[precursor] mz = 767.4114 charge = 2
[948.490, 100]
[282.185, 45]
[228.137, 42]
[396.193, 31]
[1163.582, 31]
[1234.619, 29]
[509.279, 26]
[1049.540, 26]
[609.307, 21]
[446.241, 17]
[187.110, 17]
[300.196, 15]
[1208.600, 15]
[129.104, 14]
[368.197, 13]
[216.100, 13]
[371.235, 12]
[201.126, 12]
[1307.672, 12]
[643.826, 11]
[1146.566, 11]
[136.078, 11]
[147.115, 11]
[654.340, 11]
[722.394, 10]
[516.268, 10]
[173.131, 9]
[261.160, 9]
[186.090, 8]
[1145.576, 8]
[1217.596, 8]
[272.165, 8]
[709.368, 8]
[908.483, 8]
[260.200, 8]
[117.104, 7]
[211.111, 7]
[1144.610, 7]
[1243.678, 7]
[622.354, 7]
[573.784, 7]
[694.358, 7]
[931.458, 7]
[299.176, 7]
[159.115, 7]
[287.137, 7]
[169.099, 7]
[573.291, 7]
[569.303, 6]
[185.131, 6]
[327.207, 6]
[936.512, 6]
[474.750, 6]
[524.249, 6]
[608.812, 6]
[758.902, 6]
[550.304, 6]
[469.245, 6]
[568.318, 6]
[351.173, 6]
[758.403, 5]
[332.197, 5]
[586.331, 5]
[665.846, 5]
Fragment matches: y1 = 147.12 | y2 = 261.16 | y3 = 332.20 | y4 = 446.24 | y5 = 609.31 | y6 = 722.39 | y8 = 948.49 | y8²⁺ = 474.75 | y9 = 1049.54 | y10 = 1163.58 | y11 = 1234.62 | b2 = 187.11 | b3 = 300.20 | b4 = 371.24 | b6 = 586.33 | y1-H2O = 129.10 | y8-NH3 = 931.46 | y9-H2O²⁺ = 516.27 | y10-H2O = 1145.58 | y10-NH3 = 1146.57 | y10-H2O²⁺ = 573.29 | y10-NH3²⁺ = 573.78 | y11-NH3 = 1217.60 | y11-H2O²⁺ = 608.81 | y12-NH3²⁺ = 665.85 | y13-NH3²⁺ = 709.37 | b2-H2O = 169.10 | b3-H2O = 282.19 | b6-H2O = 568.32 | b6-NH3 = 569.30 | b9-NH3 = 908.48 | a2 = 159.12 | parent-H2O²⁺ = 758.40 | parent-NH3²⁺ = 758.90 | SI-CO internal = 173.13 | IA internal = 185.13 | AN internal = 186.09 | SI internal = 201.13 | NT internal = 216.10 | SIA internal = 272.17 | ANT internal = 287.14 | IAN internal = 299.18 | imm Y = 136.08
Match: VSIANTPELYNANK (confident)
PTMs: none
Mass error: +16.1 ppm
Bond coverage: 11 of 13
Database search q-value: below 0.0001
Precursor neutral mass: 1532.808 Da

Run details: The sample: material: bacterial cells; medium: meat simulation medium; time: exponential growth phase. The peptides come from proteins digested with trypsin. Mass spectrometer: Q Exactive HF-X. Fragmentation method: HCD.